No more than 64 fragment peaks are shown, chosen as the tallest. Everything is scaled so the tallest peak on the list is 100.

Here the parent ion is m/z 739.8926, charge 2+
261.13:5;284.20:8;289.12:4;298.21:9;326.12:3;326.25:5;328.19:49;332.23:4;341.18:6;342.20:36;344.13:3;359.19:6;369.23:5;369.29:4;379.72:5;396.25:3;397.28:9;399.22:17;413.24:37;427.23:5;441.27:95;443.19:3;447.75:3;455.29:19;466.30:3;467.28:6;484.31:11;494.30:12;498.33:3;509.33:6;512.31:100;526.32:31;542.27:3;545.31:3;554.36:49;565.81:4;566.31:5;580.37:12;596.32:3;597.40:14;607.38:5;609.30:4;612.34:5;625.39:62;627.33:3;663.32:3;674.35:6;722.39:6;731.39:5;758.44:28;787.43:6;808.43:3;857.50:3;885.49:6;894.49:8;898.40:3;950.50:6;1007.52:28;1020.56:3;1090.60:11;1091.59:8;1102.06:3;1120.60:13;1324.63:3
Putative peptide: GTTVLGYLEEIQR
Reliability: 90%
Modified residues: none | Elemental formula: C65H107N17O22 | Cleavages seen: 6 of 12 | Protein: Phosphoglucomutase/phosphomannomutase (MXAN_5717, Q1D0G8) | Taxon: Myxococcus xanthus | Precursor neutral mass: 1477.771 Da
Marked peaks:
- b4-H2O, 341.18
- b4, 359.19
- y4, 545.31
- y5, 674.35
- prec-NH3++, 731.39
- y6, 787.43
- y7, 950.50
- y8, 1007.52
- y9, 1120.60

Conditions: Species sampled: Myxococcus xanthus DK 1622. Experimental condition: strain: DK1622 background; material: cells. Protease used: trypsin. Peptides were fragmented with HCD and the spectra were recorded on Orbitrap Exploris 480.